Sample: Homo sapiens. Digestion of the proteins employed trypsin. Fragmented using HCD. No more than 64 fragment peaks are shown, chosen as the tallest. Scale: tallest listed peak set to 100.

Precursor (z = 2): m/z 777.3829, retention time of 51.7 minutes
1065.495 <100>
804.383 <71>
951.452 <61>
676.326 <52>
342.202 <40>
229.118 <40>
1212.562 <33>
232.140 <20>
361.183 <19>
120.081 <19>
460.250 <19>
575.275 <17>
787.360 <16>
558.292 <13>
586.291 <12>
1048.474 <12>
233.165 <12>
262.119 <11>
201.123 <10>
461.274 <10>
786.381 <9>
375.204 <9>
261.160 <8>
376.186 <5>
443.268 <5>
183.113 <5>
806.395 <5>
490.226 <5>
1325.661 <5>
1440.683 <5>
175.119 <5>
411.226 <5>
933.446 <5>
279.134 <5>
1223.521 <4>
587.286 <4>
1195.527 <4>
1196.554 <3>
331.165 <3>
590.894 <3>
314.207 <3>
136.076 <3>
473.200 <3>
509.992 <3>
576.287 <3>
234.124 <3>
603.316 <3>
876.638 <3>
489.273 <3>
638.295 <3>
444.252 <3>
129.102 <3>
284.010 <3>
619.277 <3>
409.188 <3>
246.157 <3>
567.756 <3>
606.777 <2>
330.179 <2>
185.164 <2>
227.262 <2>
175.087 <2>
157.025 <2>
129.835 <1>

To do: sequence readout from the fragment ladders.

Precursor at m/z 777.3829 and 2+, hence neutral mass 1552.751 Da.

y ions: C-terminus first, starting mass water plus a proton (19.018):
y1 175.119: +156.101 = R
y2 232.140: +57.021 = G
y3 361.183: +129.043 = E
y4 460.250: +99.067 = V
y5 575.275: +115.025 = D
y6 676.326: +101.051 = T
y7 804.383: +128.057 = Q
y8 951.452: +147.069 = F
y9 1065.495: +114.043 = N
y10 1212.562: +147.067 = F
y11 1325.661: +113.099 = L/I
y12 1440.683: +115.022 = D
Delta mass, final y ion to intact peptide (MH+): 113.08 = L/I

Start at 1.007 (a proton) and follow the b series from the N-terminus:
b2 229.118: +228.111 = a gap that fits D + L/I, or E + V, or M + P (order open)
b3 342.202: +113.084 = L/I
b4 489.273: +147.071 = F
b5 603.316: +114.043 = N

Match: IDLFNFQTDVEGR, calculated mass 1552.752 Da. The steps do not tell L from I, so the letters chosen there are not shown by the ladders.

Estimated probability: 0.99
Identified fragments:
- y9, 1065.495
- y7, 804.383
- y8, 951.452
- y6, 676.326
- b3, 342.202
- b2, 229.118
- y10, 1212.562
- y2, 232.140
- y3, 361.183
- F immonium, 120.081
- y4, 460.250
- y5, 575.275
- y7-NH3, 787.360
- b5-NH3, 586.291
- y9-NH3, 1048.474
- int. LF-CO, 233.165
- int. FN, 262.119
- a2, 201.123
- a4, 461.274
- y7-H2O, 786.381
- int. LFN, 375.204
- int. LF, 261.160
- int. DLF, 376.186
- int. DLFN, 490.226
- y11, 1325.661
- y12, 1440.683
- y1, 175.119
- y8-H2O, 933.446
- y10-NH3, 1195.527
- a3, 314.207
- int. FN-CO, 234.124
- b5, 603.316
- b4, 489.273
- int. FNF, 409.188